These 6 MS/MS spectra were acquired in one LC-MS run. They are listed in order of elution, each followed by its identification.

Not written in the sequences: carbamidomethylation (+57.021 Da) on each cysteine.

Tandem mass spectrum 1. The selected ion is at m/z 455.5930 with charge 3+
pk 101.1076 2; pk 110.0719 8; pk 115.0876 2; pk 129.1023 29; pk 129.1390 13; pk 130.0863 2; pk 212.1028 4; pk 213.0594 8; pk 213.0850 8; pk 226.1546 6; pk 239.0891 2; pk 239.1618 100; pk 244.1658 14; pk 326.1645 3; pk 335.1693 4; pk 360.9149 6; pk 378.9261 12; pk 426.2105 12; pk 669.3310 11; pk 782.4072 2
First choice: RGPDKDLKPNPK, 0.90
Explained intensity: 35%; Measured neutral mass: 1363.757 Da
Interpreted peaks:
| m/z | ion |
|---|---|
| 101.1076 | Imm-K |
| 129.1023 | y1-H2O |
| 130.0863 | y1-NH3 |
| 226.1546 | y2-H2O |
| 244.1658 | y2 |
| 326.1645 | b6-H2O++ |
| 335.1693 | b6++ |
| 426.2105 | b4 |
| 669.3310 | b6 |
| 782.4072 | b7 |

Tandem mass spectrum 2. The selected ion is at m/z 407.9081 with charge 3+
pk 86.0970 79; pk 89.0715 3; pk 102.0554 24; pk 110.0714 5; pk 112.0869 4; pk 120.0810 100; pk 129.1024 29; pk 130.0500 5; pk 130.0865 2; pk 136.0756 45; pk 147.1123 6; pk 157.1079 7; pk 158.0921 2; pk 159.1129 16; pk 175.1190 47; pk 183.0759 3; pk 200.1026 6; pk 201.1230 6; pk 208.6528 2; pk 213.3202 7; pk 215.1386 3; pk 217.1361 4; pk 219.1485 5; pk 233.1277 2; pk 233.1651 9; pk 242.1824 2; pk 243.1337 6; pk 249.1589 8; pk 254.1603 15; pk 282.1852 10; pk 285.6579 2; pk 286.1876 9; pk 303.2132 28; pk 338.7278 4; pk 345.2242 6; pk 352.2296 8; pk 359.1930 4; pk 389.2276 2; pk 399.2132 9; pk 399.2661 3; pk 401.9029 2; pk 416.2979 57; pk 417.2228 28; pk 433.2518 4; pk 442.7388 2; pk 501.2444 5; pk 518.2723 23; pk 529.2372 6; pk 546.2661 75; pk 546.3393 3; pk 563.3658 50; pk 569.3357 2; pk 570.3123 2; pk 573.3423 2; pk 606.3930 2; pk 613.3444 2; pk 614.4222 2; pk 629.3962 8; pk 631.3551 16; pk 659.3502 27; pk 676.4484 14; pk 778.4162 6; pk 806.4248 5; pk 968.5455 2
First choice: RPYELFLKR, 0.99
Explained intensity: 80%; Measured neutral mass: 1220.702 Da
Interpreted peaks:
| m/z | ion |
|---|---|
| 86.0970 | Imm-L/I |
| 102.0554 | Imm-E |
| 112.0869 | Imm-R-NH3 |
| 120.0810 | Imm-F |
| 136.0756 | Imm-Y |
| 157.1079 | y1-H2O |
| 158.0921 | y1-NH3 |
| 175.1190 | y1 |
| 208.6528 | y3++ |
| 215.1386 | internal-EL-CO |
| 243.1337 | internal-EL |
| 254.1603 | b2 |
| 282.1852 | y4++ |
| 286.1876 | y2-NH3 |
| 303.2132 | y2 |
| 338.7278 | y5++ |
| 389.2276 | a3 |
| 399.2132 | b3-H2O |
| 399.2661 | y3-NH3 |
| 401.9029 | prec-H2O+++ |
| 416.2979 | y3 |
| 417.2228 | b3 |
| 518.2723 | a4 |
| 529.2372 | b4-NH3 |
| 546.2661 | b4 |
| 546.3393 | y4-NH3 |
| 563.3658 | y4 |
| 631.3551 | a5 |
| 659.3502 | b5 |
| 676.4484 | y5 |
| 806.4248 | b6 |
| 968.5455 | y7 |

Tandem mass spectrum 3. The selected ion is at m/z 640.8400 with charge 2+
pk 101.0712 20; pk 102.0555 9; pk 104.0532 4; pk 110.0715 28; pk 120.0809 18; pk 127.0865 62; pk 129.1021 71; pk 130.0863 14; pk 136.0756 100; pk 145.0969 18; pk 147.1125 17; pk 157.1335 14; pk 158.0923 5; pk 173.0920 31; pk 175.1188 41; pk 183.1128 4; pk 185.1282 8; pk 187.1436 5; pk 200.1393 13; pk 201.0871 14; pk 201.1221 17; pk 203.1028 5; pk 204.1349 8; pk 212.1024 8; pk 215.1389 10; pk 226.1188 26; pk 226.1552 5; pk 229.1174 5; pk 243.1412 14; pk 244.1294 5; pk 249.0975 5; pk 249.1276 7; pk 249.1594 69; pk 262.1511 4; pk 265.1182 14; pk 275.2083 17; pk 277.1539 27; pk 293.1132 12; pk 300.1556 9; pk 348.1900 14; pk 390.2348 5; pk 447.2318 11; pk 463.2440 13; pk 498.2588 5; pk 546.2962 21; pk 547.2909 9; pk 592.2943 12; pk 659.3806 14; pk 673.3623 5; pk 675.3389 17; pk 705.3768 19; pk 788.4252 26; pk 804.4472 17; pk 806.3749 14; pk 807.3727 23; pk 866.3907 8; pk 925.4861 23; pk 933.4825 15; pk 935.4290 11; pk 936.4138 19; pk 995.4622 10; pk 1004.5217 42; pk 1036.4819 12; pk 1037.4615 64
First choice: YLAEVLSDDKK, 0.99
Explained intensity: 39%; Measured neutral mass: 1279.665 Da
Interpreted peaks:
| m/z | ion |
|---|---|
| 102.0555 | Imm-E |
| 129.1021 | y1-H2O |
| 130.0863 | y1-NH3 |
| 136.0756 | Imm-Y |
| 147.1125 | y1 |
| 249.1594 | a2 |
| 275.2083 | y2 |
| 277.1539 | b2 |
| 300.1556 | internal-AEV |
| 348.1900 | b3 |
| 390.2348 | y3 |
| 592.2943 | y5 |
| 705.3768 | y6 |
| 804.4472 | y7 |
| 933.4825 | y8 |
| 1004.5217 | y9 |

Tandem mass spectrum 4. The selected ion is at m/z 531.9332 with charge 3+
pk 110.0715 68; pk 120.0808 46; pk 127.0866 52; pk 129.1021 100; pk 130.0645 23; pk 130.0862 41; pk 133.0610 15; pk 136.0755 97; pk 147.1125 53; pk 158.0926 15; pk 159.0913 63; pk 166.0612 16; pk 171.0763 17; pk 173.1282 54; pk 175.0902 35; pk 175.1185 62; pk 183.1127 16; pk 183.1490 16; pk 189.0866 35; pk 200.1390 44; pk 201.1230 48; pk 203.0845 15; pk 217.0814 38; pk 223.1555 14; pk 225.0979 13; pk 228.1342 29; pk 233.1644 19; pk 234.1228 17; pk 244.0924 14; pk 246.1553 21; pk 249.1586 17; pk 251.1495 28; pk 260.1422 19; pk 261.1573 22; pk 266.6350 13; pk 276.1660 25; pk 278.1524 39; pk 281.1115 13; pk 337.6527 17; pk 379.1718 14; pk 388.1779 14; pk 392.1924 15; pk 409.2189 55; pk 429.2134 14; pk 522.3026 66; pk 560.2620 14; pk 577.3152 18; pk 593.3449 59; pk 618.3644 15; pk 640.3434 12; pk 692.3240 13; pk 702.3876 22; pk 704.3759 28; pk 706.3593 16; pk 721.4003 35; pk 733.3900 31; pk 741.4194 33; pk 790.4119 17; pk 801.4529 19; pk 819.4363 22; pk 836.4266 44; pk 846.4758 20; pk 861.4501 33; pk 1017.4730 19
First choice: LHDGHNTLEWLMK, 0.99
Explained intensity: 30%; Measured neutral mass: 1592.778 Da
Interpreted peaks:
| m/z | ion |
|---|---|
| 110.0715 | Imm-H |
| 129.1021 | y1-H2O |
| 130.0862 | y1-NH3 |
| 147.1125 | y1 |
| 159.0913 | Imm-W |
| 223.1555 | a2 |
| 251.1495 | b2 |
| 260.1422 | y2-H2O |
| 278.1524 | y2 |
| 337.6527 | b6++ |
| 379.1718 | b7-H2O++ |
| 388.1779 | b7++ |
| 429.2134 | internal-LEW |
| 560.2620 | b5 |
| 577.3152 | y4 |
| 706.3593 | y5 |
| 819.4363 | y6 |
| 1017.4730 | b9 |

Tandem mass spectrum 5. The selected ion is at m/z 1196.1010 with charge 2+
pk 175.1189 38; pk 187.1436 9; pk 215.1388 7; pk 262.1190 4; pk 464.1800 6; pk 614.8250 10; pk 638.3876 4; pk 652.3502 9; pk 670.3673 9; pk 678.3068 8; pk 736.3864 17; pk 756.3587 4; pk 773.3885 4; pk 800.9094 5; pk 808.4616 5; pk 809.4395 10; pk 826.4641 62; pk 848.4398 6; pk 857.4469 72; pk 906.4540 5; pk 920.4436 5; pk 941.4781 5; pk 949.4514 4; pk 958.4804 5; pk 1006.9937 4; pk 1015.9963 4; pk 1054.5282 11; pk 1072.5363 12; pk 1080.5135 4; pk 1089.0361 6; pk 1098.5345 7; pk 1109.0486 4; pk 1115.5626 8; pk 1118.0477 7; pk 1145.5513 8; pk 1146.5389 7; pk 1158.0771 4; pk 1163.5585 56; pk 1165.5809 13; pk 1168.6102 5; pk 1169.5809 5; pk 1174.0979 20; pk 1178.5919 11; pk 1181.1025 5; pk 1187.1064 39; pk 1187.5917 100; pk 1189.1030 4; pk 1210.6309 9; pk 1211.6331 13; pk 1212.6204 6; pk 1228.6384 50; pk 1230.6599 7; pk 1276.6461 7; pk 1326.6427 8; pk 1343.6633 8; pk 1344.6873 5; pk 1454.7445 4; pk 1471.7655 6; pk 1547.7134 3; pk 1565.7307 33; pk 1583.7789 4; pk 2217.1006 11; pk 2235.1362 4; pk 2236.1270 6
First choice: TLFNSDIEKDISSDTSGHLRR, 0.99
Explained intensity: 82%; Measured neutral mass: 2390.187 Da
Interpreted peaks:
| m/z | ion |
|---|---|
| 175.1189 | y1 |
| 187.1436 | a2 |
| 215.1388 | b2 |
| 262.1190 | internal-FN |
| 464.1800 | internal-FNSD |
| 614.8250 | y11++ |
| 638.3876 | y5 |
| 678.3068 | b6 |
| 736.3864 | y13++ |
| 773.3885 | b7-H2O |
| 800.9094 | y14++ |
| 808.4616 | y7-H2O |
| 809.4395 | y7-NH3 |
| 826.4641 | y7 |
| 848.4398 | y15-H2O++ |
| 857.4469 | y15++ |
| 906.4540 | y16-NH3++ |
| 920.4436 | b8 |
| 941.4781 | y8 |
| 958.4804 | y17++ |
| 1006.9937 | y18-NH3++ |
| 1080.5135 | y19-NH3++ |
| 1089.0361 | y19++ |
| 1098.5345 | y10-NH3 |
| 1109.0486 | b20++ |
| 1115.5626 | y10 |
| 1145.5513 | b10-H2O |
| 1146.5389 | b10-NH3 |
| 1163.5585 | b10 |
| 1187.1064 | prec-H2O++ |
| 1187.5917 | prec-NH3++ |
| 1210.6309 | y11-H2O |
| 1211.6331 | y11-NH3 |
| 1228.6384 | y11 |
| 1276.6461 | b11 |
| 1326.6427 | y12-NH3 |
| 1343.6633 | y12 |
| 1454.7445 | y13-NH3 |
| 1471.7655 | y13 |
| 1547.7134 | b14-H2O |
| 1565.7307 | b14 |
| 1583.7789 | y14-NH3 |
| 2217.1006 | b20 |

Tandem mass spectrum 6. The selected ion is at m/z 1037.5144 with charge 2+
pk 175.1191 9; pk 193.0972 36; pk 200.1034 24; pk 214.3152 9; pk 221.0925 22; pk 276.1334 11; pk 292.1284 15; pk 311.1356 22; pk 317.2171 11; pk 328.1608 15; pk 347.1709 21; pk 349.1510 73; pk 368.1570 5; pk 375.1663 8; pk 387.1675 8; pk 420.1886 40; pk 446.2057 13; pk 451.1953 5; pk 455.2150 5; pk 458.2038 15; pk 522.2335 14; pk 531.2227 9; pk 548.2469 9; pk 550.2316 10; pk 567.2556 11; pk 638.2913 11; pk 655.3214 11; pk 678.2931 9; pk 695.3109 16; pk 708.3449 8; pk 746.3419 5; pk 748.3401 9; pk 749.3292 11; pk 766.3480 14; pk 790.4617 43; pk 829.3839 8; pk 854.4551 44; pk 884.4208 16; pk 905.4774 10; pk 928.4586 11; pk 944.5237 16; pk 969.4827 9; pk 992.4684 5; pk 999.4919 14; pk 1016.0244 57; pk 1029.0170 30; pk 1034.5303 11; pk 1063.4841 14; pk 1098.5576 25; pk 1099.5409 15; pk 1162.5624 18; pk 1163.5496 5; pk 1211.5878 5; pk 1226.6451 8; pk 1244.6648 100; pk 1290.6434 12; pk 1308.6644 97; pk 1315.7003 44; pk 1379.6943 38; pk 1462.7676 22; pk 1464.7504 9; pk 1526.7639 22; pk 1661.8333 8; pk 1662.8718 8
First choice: GYQAQFAPLEDGPHM[Oxidation]VAVK, 0.90
Explained intensity: 61%; Measured neutral mass: 2073.014 Da
Interpreted peaks:
| m/z | ion |
|---|---|
| 193.0972 | a2 |
| 221.0925 | b2 |
| 317.2171 | y3 |
| 328.1608 | internal-QAQ |
| 347.1709 | internal-AQF |
| 349.1510 | b3 |
| 420.1886 | b4 |
| 455.2150 | internal-PLED |
| 531.2227 | b5-NH3 |
| 548.2469 | b5 |
| 678.2931 | b6-NH3 |
| 695.3109 | b6 |
| 748.3401 | b7-H2O |
| 749.3292 | b7-NH3 |
| 766.3480 | b7 |
| 790.4617 | y8-CH4SO |
| 854.4551 | y8 |
| 905.4774 | y9-CH4SO |
| 969.4827 | y9 |
| 1034.5303 | y10-CH4SO |
| 1244.6648 | y12-CH4SO |
| 1290.6434 | y12-H2O |
| 1308.6644 | y12 |
| 1315.7003 | y13-CH4SO |
| 1379.6943 | y13 |
| 1462.7676 | y14-CH4SO |
| 1526.7639 | y14 |

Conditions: Biological source: Dreissena polymorpha. The protein sample was treated with trypsin for digestion. Run on Q Exactive.